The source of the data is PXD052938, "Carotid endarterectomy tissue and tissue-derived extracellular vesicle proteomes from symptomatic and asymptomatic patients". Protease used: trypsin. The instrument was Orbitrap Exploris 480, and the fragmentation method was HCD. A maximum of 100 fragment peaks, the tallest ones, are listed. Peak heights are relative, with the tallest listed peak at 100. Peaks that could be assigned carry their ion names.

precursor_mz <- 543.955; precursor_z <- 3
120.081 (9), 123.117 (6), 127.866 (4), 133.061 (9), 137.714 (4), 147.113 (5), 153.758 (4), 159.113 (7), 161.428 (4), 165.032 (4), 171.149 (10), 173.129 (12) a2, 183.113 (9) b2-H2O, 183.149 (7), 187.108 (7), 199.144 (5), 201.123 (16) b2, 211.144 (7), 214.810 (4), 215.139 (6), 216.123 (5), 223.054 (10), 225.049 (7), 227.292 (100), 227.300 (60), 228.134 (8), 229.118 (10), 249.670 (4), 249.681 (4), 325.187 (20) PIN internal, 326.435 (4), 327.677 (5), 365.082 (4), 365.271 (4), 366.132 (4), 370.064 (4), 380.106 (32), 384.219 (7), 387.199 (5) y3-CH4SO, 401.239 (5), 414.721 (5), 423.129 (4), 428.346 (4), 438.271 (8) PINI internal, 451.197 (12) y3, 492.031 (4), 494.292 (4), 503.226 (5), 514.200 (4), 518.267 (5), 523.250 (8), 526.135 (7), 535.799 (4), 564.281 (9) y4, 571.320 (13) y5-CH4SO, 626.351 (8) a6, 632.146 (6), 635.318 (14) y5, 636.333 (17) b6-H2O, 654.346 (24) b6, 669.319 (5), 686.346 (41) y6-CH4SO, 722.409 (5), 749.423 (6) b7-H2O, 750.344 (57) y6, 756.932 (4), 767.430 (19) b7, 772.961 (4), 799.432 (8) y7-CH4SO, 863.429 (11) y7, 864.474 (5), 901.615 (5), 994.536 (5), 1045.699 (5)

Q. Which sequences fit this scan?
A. LSEPINIIDALEM(ox)R (secure, 99%)

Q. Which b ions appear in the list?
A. b2, b6 and b7.

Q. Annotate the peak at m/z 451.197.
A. The peak at m/z 451.197 is assigned to y3, which represents the last 3 residues (EMR), charge 1+.

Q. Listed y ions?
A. y3, y4, y5, y6 and y7.